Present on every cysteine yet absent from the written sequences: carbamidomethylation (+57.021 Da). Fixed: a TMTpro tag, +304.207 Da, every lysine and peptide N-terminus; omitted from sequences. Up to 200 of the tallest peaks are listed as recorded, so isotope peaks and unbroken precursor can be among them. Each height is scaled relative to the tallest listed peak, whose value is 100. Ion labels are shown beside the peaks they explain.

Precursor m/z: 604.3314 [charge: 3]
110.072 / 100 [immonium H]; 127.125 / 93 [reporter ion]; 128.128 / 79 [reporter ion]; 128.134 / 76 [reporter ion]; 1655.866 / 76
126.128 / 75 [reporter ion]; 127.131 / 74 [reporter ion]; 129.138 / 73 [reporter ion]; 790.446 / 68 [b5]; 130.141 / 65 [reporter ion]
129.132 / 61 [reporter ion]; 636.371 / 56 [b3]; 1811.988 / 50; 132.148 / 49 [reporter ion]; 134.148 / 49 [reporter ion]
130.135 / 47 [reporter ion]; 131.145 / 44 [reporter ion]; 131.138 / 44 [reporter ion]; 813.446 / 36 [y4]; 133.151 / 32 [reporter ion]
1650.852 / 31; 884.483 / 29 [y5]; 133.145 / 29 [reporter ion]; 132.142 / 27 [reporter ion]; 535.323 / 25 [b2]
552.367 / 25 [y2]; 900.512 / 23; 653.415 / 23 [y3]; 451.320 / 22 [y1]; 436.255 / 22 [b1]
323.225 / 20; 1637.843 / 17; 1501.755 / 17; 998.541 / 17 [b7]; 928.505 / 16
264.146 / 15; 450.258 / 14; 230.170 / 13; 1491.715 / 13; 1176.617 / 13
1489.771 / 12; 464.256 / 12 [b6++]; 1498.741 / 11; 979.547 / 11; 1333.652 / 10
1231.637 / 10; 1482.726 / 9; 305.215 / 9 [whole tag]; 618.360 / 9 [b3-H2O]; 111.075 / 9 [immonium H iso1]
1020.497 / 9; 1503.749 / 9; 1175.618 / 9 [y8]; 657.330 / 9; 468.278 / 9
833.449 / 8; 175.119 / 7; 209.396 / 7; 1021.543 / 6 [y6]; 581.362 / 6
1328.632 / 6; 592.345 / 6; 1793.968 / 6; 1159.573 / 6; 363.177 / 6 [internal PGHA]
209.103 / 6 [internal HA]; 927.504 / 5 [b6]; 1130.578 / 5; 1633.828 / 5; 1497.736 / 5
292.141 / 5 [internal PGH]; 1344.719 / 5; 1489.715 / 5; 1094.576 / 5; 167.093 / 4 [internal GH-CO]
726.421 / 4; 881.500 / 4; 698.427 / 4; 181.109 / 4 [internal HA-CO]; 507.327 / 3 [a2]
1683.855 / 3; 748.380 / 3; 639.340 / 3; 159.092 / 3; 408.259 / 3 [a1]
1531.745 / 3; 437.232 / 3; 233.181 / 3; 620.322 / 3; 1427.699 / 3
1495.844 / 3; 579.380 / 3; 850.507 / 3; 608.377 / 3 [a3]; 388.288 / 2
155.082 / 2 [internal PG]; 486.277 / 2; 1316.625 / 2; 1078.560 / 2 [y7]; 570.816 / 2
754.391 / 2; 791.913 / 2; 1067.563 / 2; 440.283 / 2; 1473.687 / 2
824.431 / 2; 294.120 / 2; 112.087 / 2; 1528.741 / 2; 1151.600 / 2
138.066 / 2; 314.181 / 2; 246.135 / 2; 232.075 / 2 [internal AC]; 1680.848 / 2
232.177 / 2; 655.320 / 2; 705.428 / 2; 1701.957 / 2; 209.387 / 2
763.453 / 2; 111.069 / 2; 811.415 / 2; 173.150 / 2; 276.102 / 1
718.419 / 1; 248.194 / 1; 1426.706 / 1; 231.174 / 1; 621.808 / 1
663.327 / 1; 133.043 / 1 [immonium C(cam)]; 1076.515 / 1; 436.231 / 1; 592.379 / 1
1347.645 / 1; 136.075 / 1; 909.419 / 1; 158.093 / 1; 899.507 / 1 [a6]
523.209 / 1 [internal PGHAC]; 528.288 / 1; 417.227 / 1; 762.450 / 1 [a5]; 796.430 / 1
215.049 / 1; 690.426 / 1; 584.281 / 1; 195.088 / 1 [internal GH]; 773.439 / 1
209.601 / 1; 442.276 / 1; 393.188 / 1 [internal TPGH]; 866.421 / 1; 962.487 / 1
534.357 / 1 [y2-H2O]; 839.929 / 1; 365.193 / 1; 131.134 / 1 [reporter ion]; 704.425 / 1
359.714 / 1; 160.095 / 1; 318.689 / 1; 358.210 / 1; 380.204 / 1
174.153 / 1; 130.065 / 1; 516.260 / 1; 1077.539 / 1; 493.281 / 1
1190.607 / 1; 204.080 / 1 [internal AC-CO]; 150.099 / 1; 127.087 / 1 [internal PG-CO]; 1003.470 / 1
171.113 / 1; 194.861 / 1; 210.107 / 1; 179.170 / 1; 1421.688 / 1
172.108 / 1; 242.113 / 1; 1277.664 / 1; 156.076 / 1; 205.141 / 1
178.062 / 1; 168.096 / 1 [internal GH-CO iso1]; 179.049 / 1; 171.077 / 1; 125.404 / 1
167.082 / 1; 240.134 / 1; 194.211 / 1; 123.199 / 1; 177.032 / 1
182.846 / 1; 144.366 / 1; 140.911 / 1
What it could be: {"MVTPGHACTTK": 0.99}
Mods: only the fixed ones; Formula: C65[13C]14H133N17[15N]4O22S2; Monoisotopic mass: 1809.9727 Da; Matched intensity: 69%; Backbone bonds with an ion: 10 of 10; Precursor neutral mass: 1809.972 Da

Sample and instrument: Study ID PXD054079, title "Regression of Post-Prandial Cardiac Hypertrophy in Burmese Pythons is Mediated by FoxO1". Organism: Python bivittatus. Sample conditions: material: heart ventricle tissue; mixed: pooled feeding timepoints (TMT multiplex). Digest: trypsin. Instrument for these spectra: Q Exactive HF-X. Charge deconvolution was applied to those fragments whose charge was readable.